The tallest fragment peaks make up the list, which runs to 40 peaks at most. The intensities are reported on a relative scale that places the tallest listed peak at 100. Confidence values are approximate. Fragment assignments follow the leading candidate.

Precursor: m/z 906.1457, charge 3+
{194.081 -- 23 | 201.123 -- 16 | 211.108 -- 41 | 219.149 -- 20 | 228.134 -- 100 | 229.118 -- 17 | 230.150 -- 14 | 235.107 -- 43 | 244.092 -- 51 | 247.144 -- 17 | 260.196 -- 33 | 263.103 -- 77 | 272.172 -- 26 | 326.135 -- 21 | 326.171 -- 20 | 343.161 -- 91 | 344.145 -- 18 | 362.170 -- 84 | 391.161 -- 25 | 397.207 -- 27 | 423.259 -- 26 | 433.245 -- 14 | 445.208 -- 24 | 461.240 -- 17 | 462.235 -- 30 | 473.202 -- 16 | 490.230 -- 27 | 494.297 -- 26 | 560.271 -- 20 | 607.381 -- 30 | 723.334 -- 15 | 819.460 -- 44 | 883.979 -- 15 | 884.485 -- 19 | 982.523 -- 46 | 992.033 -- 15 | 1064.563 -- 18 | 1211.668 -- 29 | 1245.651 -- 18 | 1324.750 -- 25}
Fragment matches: 260.20 is y2 +IK; 423.26 is y3 +Y; 494.30 is y4 +A; 607.38 is y5 +I; 819.46 is y7 +PD; 982.52 is y8 +Y; 1211.67 is y10 +TK; 1324.75 is y11 +L; 883.98 is y15^2+; 1064.56 is y18^2+ +FDV; 228.13 is b2 +VQ; 343.16 is b3 +D; 490.23 is b4 +F; 211.11 is b2-NH3; 326.14 is b3-NH3; 473.20 is b4-NH3; 462.24 is a4; 201.12 is DL-CO internal; 219.15 is FV-CO internal; 229.12 is DL internal; 230.15 is TK internal; 235.11 is AY internal; 244.09 is QD internal; 247.14 is FV internal; 263.10 is DF internal; 326.17 is PDI internal; 344.15 is DDL internal; 362.17 is DFV internal; 391.16 is QDF internal; 397.21 is PDIA internal; 461.24 is VFDV internal; 560.27 is PDIAY internal; 884.49 is y15^2+ iso1
Likeliest peptide: VQDFVFDVVDDLLTKYPDIAYIK, probability 99%
Precursor error: +3.9 ppm | Matched intensity: 89% | Bond coverage: 13 of 22 | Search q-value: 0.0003 | Residues the ladder does not order: V1-Q2, F6-V8, V9-L12, T14-K15, P17-D18, I22-K23

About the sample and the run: Cleavage enzyme: trypsin. The fragmentation method was HCD, and the measurements were made on Q Exactive.